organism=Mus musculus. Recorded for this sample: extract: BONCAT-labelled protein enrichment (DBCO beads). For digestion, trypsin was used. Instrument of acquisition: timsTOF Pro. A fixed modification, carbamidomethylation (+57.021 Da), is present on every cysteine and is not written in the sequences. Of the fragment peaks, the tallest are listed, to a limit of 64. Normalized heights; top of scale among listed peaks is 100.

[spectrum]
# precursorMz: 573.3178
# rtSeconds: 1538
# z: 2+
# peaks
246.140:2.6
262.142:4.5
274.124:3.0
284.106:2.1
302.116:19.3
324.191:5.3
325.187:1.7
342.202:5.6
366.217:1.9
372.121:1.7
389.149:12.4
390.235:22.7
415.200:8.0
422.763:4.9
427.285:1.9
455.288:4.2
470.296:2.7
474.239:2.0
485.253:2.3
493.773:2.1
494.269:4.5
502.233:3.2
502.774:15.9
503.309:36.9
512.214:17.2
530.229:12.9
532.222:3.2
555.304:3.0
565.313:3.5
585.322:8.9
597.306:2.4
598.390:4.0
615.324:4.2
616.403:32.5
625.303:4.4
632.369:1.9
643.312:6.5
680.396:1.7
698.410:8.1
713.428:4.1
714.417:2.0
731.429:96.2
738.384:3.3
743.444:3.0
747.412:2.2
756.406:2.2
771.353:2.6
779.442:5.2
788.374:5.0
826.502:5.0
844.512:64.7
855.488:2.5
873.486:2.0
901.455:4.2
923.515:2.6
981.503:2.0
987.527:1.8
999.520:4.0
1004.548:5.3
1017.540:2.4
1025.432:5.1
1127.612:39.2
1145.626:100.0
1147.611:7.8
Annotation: 262.142 [y2], 390.235 [y3], 503.309 [y4], 616.403 [y5], 731.429 [y6], 366.217 [y6++], 844.512 [y7], 422.763 [y7++], 1004.548 [y8], 502.774 [y8++], 302.116 [b2], 415.200 [b3], 530.229 [b4], 643.312 [b5], 756.406 [b6], 999.520 [b8], 598.390 [y5-H2O], 713.428 [y6-H2O], 826.502 [y7-H2O], 987.527 [y8-NH3], 493.773 [y8-H2O++], 494.269 [y8-NH3++], 284.106 [b2-H2O], 512.214 [b4-H2O], 625.303 [b5-H2O], 738.384 [b6-H2O], 981.503 [b8-H2O], 274.124 [a2], 502.233 [a4], 1145.626 [precursor], 342.202 [LDI internal], 389.149 [CLD internal], 455.288 [LDIL internal], 470.296 [DILK internal]
Ranked matches: {"[+27.9949]-ICLDILKDK": "fair"}